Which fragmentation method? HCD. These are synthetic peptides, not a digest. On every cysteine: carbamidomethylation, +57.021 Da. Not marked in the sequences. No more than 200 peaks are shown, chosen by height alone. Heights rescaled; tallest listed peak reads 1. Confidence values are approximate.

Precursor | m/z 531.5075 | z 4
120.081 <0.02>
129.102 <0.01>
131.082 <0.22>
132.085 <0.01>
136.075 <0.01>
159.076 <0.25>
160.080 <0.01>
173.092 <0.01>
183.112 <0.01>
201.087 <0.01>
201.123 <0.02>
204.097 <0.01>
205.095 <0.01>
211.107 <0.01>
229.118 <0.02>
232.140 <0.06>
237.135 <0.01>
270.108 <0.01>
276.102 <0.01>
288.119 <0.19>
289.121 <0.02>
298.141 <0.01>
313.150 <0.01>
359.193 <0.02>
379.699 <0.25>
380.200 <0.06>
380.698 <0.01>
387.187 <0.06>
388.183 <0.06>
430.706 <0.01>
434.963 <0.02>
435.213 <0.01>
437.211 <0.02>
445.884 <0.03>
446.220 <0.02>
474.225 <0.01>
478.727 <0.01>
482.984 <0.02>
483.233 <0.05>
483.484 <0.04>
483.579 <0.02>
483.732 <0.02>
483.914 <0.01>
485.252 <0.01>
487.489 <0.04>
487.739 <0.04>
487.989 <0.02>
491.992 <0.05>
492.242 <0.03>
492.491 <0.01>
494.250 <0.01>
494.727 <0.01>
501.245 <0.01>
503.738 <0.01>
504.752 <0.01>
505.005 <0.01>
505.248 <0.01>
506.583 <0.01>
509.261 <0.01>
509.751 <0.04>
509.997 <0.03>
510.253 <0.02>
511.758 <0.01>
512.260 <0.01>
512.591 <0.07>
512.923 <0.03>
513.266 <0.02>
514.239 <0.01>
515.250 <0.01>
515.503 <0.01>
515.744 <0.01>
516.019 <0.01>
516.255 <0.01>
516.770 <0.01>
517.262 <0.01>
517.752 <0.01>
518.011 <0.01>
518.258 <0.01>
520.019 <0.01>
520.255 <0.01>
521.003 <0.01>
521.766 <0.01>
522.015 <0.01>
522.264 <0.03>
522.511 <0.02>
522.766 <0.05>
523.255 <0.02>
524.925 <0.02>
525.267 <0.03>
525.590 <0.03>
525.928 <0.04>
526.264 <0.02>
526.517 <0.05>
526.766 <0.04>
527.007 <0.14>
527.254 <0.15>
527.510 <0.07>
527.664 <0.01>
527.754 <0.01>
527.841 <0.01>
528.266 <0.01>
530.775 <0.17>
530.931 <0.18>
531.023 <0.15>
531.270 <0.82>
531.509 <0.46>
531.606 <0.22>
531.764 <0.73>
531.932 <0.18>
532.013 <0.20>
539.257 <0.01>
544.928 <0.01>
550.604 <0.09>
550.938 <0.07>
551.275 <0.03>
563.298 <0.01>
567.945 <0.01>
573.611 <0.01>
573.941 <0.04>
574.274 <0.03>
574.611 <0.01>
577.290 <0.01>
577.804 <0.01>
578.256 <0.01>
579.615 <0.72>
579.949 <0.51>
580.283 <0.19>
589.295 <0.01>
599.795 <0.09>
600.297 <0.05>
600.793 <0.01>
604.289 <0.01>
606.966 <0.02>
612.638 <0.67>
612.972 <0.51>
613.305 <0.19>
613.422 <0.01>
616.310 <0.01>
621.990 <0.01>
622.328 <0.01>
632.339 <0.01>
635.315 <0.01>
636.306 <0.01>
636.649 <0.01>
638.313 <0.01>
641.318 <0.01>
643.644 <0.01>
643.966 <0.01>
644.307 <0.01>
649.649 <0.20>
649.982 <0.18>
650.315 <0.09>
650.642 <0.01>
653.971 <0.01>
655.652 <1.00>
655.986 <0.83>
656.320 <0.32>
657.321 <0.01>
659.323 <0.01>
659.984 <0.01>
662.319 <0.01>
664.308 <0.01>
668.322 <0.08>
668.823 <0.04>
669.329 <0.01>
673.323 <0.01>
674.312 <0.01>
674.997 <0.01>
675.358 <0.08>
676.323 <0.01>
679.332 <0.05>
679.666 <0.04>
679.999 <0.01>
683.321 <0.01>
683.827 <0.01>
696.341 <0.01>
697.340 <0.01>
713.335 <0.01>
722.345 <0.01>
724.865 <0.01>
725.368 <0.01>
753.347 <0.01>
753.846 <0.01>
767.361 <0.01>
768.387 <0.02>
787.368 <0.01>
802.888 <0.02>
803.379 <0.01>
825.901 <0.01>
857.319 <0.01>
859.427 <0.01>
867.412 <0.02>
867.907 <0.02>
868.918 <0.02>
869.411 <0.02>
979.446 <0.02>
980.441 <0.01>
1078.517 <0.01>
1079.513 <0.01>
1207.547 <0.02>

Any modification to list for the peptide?
None to report.

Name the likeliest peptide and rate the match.
1) SAEVSNSIHPLDDTRPGDGR 99%

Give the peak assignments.
232.140 -> y2; 501.245 -> y5; 379.699 -> y7²⁺; 437.211 -> y8²⁺; 494.727 -> y9²⁺; 599.795 -> y11²⁺; 668.322 -> y12²⁺; 445.884 -> y12³⁺; 724.865 -> y13²⁺; 483.579 -> y13³⁺; 768.387 -> y14²⁺; 512.591 -> y14³⁺; 550.604 -> y15³⁺; 868.918 -> y16²⁺; 579.615 -> y16³⁺; 612.638 -> y17³⁺; 655.652 -> y18³⁺; 491.992 -> y18⁴⁺; 679.332 -> y19³⁺; 509.751 -> y19⁴⁺; 159.076 -> b2; 288.119 -> b3; 387.187 -> b4; 683.321 -> b13²⁺; 483.233 -> y5-H2O; 659.323 -> y12-H2O²⁺; 270.108 -> b3-H2O; 674.312 -> b13-H2O²⁺; 802.888 -> b15-H2O²⁺; 803.379 -> b15-NH3²⁺; 131.082 -> a2; 359.193 -> a4; 527.007 -> prec-H2O⁴⁺; 527.254 -> prec-NH3⁴⁺; 531.509 -> prec⁴⁺; 173.092 -> int(AE-CO); 183.112 -> int(SI-H2O); 201.087 -> int(AE); 201.123 -> int(SI); 211.107 -> int(EV-H2O); 229.118 -> int(EV); 388.183 -> int(VSNS); 132.085 -> a2+i; 160.080 -> b2+i; 289.121 -> b3+i; 380.200 -> y7²⁺+i; 380.698 -> y7²⁺+2i; 446.220 -> y12³⁺+i; 483.914 -> y13³⁺+i; 492.242 -> y18⁴⁺+i; 492.491 -> y18⁴⁺+2i; 512.923 -> y14³⁺+i; 527.510 -> prec-NH3⁴⁺+i; 531.764 -> prec⁴⁺+i; 532.013 -> prec⁴⁺+2i; 550.938 -> y15³⁺+i; 551.275 -> y15³⁺+2i; 579.949 -> y16³⁺+i; 580.283 -> y16³⁺+2i; 600.297 -> y11²⁺+i; 600.793 -> y11²⁺+2i; 612.972 -> y17³⁺+i; 613.305 -> y17³⁺+2i; 655.986 -> y18³⁺+i; 656.320 -> y18³⁺+2i; 668.823 -> y12²⁺+i; 669.329 -> y12²⁺+2i; 679.666 -> y19³⁺+i; 679.999 -> y19³⁺+2i; 683.827 -> b13²⁺+i; 725.368 -> y13²⁺+i